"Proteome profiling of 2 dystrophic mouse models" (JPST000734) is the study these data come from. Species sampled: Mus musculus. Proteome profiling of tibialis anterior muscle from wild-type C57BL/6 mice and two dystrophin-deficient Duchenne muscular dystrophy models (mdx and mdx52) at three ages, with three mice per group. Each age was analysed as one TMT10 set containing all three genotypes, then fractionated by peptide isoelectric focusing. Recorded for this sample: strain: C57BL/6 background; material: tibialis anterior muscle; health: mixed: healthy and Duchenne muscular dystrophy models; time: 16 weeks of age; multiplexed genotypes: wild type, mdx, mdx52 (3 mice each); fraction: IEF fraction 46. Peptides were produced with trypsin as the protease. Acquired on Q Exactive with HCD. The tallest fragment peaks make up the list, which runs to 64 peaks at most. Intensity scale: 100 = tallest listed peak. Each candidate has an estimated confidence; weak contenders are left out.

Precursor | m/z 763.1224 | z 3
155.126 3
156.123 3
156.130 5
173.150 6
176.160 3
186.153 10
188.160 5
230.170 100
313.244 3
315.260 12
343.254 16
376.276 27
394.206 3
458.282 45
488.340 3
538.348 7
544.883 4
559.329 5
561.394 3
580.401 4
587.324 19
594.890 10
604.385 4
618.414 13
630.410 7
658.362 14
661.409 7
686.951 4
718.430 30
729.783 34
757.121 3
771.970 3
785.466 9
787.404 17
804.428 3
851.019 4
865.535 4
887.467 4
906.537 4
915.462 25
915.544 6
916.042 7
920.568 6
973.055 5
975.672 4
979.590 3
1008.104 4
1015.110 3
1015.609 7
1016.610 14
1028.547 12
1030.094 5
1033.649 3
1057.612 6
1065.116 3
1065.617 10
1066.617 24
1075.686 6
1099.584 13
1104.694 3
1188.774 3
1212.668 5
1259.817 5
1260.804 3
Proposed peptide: [TMT6plex]-LDEAEQLALK[TMT6plex]GGK[Succinyl]K[TMT6plex]
How sure: 45%
Runners-up: [TMT6plex]-LDEAEQIALK[TMT6plex]GGK[Succinyl]K[TMT6plex] [45%]
Observed mass: 2286.345 Da
Peak assignments (best match): 376.276 y1, 604.385 y2, 661.409 y3, 718.430 y4, 1075.686 y5, 538.348 y5(2+), 1188.774 y6, 594.890 y6(2+), 1259.817 y7, 630.410 y7(2+), 686.951 y8(2+), 851.019 y11(2+), 915.544 y12(2+), 973.055 y13(2+), 343.254 b1, 458.282 b2, 587.324 b3, 658.362 b4, 787.404 b5, 915.462 b6, 1028.547 b7, 1099.584 b8, 1212.668 b9, 785.466 b10(2+), 906.537 y12-H2O(2+), 315.260 a1, 559.329 a3, 887.467 a6, 757.121 p-H2O(3+), 230.170 tag ion, 916.042 y12(2+)+i